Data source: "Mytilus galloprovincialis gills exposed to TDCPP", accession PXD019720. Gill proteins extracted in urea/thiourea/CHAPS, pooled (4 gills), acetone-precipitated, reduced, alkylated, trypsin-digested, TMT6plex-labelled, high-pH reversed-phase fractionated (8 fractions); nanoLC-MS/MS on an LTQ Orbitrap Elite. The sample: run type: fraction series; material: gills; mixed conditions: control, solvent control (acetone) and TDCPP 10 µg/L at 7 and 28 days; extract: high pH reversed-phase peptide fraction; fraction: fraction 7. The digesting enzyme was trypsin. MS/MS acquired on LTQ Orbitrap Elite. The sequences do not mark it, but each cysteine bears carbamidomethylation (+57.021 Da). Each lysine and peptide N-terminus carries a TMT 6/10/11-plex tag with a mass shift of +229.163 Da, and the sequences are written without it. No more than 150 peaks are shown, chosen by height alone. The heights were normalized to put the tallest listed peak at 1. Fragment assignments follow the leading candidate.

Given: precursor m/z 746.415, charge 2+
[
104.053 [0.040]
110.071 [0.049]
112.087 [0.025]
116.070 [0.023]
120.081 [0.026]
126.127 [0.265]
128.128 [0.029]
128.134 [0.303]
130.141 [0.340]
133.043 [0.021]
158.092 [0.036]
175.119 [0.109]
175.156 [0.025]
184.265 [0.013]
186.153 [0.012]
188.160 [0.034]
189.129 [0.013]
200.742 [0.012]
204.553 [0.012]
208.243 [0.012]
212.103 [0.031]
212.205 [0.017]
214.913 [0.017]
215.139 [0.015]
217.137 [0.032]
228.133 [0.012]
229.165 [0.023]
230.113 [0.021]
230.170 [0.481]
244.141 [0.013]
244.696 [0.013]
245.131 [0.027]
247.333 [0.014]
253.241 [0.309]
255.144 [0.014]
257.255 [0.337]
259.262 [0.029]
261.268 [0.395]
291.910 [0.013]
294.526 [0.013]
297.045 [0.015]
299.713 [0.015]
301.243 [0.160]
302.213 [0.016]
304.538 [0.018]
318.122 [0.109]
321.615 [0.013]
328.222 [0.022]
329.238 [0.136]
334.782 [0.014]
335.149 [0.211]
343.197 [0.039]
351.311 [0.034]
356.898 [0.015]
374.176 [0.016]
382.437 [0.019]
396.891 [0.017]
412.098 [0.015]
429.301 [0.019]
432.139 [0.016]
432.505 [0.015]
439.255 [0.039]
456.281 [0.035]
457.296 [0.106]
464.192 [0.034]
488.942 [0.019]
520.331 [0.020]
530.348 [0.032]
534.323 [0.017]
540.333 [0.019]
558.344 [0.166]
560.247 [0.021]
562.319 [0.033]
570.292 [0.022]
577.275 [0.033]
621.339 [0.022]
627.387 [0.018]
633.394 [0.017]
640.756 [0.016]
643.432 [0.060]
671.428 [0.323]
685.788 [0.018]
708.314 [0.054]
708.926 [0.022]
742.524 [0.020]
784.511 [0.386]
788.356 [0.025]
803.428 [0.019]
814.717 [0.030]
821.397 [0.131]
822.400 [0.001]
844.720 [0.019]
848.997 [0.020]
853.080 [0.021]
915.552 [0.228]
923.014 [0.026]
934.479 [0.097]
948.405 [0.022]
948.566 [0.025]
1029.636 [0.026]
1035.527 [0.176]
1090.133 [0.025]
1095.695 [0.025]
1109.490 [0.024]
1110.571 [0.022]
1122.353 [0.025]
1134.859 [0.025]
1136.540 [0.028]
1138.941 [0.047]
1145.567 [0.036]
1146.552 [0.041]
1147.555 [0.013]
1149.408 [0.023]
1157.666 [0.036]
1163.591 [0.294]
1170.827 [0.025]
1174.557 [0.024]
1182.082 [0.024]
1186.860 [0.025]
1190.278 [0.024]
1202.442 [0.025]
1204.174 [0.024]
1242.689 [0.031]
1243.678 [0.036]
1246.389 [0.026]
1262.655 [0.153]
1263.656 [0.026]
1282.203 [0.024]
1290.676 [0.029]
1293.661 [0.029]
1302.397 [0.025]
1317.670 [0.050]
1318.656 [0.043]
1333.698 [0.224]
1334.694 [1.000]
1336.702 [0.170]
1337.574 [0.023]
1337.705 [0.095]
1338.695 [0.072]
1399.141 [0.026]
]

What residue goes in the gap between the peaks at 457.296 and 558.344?
The spacing comes out at 101.048. That corresponds to threonine (T), residue mass 101.048.

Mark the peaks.
175.119 y1 +R
335.149 y2 +C
464.192 y3 +E
577.275 y4 +I
708.314 y5 +M
821.397 y6 +L
934.479 y7 +L
1035.527 y8 +T
1163.591 y9 +Q
329.238 b1 +V
457.296 b2 +Q
558.344 b3 +T
671.428 b4 +L
784.511 b5 +L
915.552 b6 +M
158.092 y1-NH3
318.122 y2-NH3
560.247 y4-NH3
1146.552 y9-NH3
540.333 b3-H2O
301.243 a1
429.301 a2
530.348 a3
643.432 a4
328.222 internal TLL
343.197 internal QTL
374.176 internal MIE
456.281 internal QTLL
104.053 imm(M)
112.087 imm(R-NH3)
133.043 imm(C(cam))
230.170 intact tag
126.127 tag reporter
128.128 tag reporter
128.134 tag reporter
130.141 tag reporter
822.400 y6 13C
1147.555 y9-NH3 13C

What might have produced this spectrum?
VQTLLMIECR
Chance of being right: 0.99